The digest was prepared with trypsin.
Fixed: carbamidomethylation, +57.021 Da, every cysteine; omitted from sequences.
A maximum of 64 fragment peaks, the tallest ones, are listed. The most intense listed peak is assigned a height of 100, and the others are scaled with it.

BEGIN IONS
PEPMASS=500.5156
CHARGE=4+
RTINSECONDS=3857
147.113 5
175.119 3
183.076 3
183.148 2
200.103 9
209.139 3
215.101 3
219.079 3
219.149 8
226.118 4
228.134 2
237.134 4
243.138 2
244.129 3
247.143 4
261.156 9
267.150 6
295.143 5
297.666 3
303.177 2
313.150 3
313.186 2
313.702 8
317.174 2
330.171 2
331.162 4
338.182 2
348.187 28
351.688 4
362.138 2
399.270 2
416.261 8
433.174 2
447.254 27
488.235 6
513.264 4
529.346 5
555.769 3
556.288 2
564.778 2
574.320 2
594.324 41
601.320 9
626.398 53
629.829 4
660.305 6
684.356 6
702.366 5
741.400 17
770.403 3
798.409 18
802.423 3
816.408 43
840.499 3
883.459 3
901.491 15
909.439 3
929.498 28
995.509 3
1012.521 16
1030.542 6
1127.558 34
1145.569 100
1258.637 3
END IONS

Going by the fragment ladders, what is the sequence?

Precursor: m/z 500.5156; charge: 4+; neutral mass: 1998.033 Da.

y fragments, read from the C-terminus, starting with one water and one proton (19.018):
y1 147.113: +128.095 = K
y2 261.156: +114.043 = N
y3 348.187: +87.031 = S
y4 447.254: +99.067 = V
y5 594.324: +147.070 = F
Taking the last y ion from MH+ leaves 1404.72 = a gap (residues unknown)

b ions, from the N-terminus, starting at a proton (1.007):
b2 237.134: +236.127 = a gap, perhaps H + V
b4 488.235: +251.101 = a gap, perhaps H + N
b5 601.320: +113.085 = L/I
b6 702.366: +101.046 = T
b7 816.408: +114.042 = N
b8 929.498: +113.090 = L/I
b9 1030.542: +101.044 = T
b10 1145.569: +115.027 = D

b 1145.569 plus y 594.324 differs from the neutral mass plus two protons by 260.15 = a gap, perhaps F + L/I

Combined: <gap 236.127><gap 251.101>LTNLTD<gap 260.15>FVSNK. These steps give only the mass of each gap. I and L are not distinguished.

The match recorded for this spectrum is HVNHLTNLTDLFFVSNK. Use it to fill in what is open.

236.127 Da is HV, whose residues add up to 236.127.
251.101 Da is NH, whose residues add up to 251.102.
260.15 Da is LF, whose residues add up to 260.152.
Total: 1998.032 Da calculated, 1998.033 Da from the precursor.

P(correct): 99%
Ions assigned:
* 147.113 = y1
* 209.139 = a2
* 219.149 = FV-CO internal
* 228.134 = NL internal
* 237.134 = b2
* 244.129 = y2-NH3
* 247.143 = FV internal
* 261.156 = y2
* 267.150 = FF-CO internal
* 295.143 = FF internal
* 297.666 = y5 2+
* 331.162 = y3-NH3
* 348.187 = y3
* 351.688 = b6 2+
* 447.254 = y4
* 488.235 = b4
* 564.778 = b10-NH3 2+
* 594.324 = y5
* 601.320 = b5
* 629.829 = b11 2+
* 684.356 = b6-H2O
* 702.366 = b6
* 816.408 = b7
* 929.498 = b8
* 1030.542 = b9
* 1127.558 = b10-H2O
* 1145.569 = b10
Likely interfering peptide: AQLEAM[Oxidation]VDPLIQR/3 at m/z 500.60, with y1 175.119, b2 200.103, y2 303.177, b3 313.186, y3 416.261, b5 513.264, y4 529.346, y5 626.398, b6 660.305, y7 840.499